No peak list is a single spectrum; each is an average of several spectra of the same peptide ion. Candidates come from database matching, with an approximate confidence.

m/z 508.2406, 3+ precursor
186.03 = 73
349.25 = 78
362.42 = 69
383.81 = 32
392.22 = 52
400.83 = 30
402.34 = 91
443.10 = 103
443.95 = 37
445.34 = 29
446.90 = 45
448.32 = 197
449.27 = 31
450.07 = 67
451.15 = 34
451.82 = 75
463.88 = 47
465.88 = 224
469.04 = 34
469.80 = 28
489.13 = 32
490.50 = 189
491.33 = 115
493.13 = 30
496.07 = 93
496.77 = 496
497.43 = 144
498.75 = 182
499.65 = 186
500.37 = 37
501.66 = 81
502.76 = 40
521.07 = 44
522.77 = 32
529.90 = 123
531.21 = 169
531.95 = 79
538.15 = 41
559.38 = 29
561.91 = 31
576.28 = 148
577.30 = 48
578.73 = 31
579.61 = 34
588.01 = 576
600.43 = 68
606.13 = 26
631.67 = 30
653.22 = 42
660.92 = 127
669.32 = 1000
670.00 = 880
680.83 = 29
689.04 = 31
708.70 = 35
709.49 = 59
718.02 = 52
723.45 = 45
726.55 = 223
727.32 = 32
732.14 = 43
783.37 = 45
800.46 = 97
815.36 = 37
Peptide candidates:
1) ANYLHSNFQWDK, probability 99%
Theoretical neutral mass: 1521.7001 Da | Order not fixed by the main ion series: H5-N7, W10-K12
Annotation: b3 at 349.25, b7++ at 400.83, y3 at 448.32, y3 M+1 at 449.27, y8++ at 531.21, y4 at 576.28, y4 M+1 at 577.30, y9++ at 588.01, y10++ at 669.32, y5 at 723.45, y11++ at 726.55, b7 at 800.46

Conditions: The sample analysed here came from Plasmodium falciparum. For these spectra the fragmentation method was CID. Low-resolution MS/MS; allow 0.5 m/z on fragment masses.